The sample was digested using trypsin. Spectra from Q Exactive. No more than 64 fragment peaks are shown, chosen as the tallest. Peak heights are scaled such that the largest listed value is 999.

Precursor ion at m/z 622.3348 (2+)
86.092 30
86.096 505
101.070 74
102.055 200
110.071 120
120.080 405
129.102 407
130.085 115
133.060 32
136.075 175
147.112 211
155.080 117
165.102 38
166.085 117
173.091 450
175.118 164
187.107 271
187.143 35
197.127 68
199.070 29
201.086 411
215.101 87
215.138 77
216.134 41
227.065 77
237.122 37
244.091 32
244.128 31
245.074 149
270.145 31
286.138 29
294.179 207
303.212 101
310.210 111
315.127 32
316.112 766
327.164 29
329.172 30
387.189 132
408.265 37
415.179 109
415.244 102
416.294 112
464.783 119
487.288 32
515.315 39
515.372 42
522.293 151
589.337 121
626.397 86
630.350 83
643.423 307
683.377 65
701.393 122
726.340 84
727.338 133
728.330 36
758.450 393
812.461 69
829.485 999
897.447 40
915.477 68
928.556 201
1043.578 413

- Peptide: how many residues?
  Peptide length = 11 residues.

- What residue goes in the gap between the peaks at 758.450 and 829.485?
  The gap amounts to 71.035; the matching residue is alanine (A) at residue mass 71.037.

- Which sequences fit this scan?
  AEDVADQVLRK - very high

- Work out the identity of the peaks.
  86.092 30 unknown
86.096 505 imm L/I
101.070 74 imm Q
102.055 200 imm E
110.071 120 unknown
120.080 405 unknown
129.102 407 y1-H2O
130.085 115 y1-NH3
133.060 32 unknown
136.075 175 unknown
147.112 211 y1
155.080 117 unknown
165.102 38 unknown
166.085 117 unknown
173.091 450 a2
175.118 164 unknown
187.107 271 int DV-CO
187.143 35 unknown
197.127 68 unknown
199.070 29 unknown
201.086 411 b2
215.101 87 int DV
215.138 77 unknown
216.134 41 unknown
227.065 77 int ED-H2O
237.122 37 unknown
244.091 32 int DQ
244.128 31 unknown
245.074 149 int ED
270.145 31 unknown
286.138 29 int DVA
294.179 207 unknown
303.212 101 y2
310.210 111 unknown
315.127 32 int ADQ
316.112 766 b3
327.164 29 unknown
329.172 30 unknown
387.189 132 a4
408.265 37 unknown
415.179 109 b4
415.244 102 y7^2+
416.294 112 y3
464.783 119 y8^2+
487.288 32 unknown
515.315 39 unknown
515.372 42 unknown
522.293 151 y9^2+
589.337 121 unknown
626.397 86 y5-NH3
630.350 83 unknown
643.423 307 y5
683.377 65 unknown
701.393 122 unknown
726.340 84 unknown
727.338 133 unknown
728.330 36 unknown
758.450 393 y6
812.461 69 y7-NH3
829.485 999 y7
897.447 40 unknown
915.477 68 unknown
928.556 201 y8
1043.578 413 y9

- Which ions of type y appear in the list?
  y1, y2, y3, y5, y6, y7, y8 and y9.

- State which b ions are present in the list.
  b2, b3 and b4.